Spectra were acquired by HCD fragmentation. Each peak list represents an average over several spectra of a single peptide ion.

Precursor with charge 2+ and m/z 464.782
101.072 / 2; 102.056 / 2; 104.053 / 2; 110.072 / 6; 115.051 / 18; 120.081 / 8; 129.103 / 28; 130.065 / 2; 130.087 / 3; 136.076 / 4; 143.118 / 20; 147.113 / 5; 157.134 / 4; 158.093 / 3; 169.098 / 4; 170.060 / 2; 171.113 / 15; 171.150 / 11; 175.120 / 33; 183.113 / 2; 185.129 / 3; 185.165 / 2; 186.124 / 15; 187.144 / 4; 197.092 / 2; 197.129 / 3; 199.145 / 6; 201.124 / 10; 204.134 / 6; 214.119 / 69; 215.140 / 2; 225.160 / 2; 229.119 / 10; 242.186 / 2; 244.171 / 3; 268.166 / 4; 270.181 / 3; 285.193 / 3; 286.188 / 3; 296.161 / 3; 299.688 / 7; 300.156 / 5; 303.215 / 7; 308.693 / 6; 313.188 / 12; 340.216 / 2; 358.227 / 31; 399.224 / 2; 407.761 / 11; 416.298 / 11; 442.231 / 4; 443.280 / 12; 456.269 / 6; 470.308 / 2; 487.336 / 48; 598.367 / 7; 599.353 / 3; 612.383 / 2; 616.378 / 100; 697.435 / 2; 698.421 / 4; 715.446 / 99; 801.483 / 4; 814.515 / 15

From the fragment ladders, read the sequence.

The precursor at m/z 464.782, charge 2+, has a neutral mass of 927.549 Da.

With water plus a proton (19.018) as the starting point, the y ladder from the C-terminus reads:
y1 175.120: +156.102 = R
y2 303.215: +128.095 = K
y3 416.298: +113.083 = L/I
y4 487.336: +71.038 = A
y5 616.378: +129.042 = E
y6 715.446: +99.068 = V
y7 814.515: +99.069 = V
Delta (MH+ - last y): 114.04 = a gap consistent with N, or G + G

Starting from a proton (1.007), the b series reads from the N-terminus:
b? 115.051: +114.044 = a gap consistent with N, or G + G
b? 214.119: +99.068 = V
b? 313.188: +99.069 = V
b? 442.231: +129.043 = E

Partial sequence: [gap 114.044]VVEALKR. L is written for L/I.

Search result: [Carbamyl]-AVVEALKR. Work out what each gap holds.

[Carbamyl]-A accounts for the 114.044 gap (calc. 114.043).
Its calculated mass is 927.550 Da, and the precursor gives 927.549.

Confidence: 99%
Fragment assignments:
616.378,y5
715.446,y6
214.119,b2
487.336,y4
175.120,y1
358.227,y6++
115.051,b1
186.124,a2
814.515,y7
313.188,b3
407.761,y7++
416.298,y3
171.150,int VV-CO
201.124,int VE-CO
229.119,int VE
303.215,y2
299.688,y5-H2O++
598.367,y5-H2O
308.693,y5++
456.269,precursor-NH3++
199.145,int VV
300.156,int VEA
157.134,int AL-CO
442.231,b4
698.421,y6-NH3
286.188,y2-NH3
599.353,y5-NH3
185.129,int AL
158.093,y1-NH3
244.171,y4++
285.193,a3
470.308,y4-NH3
102.056,immonium E
242.186,int LK
399.224,int VVEA
697.435,y6-H2O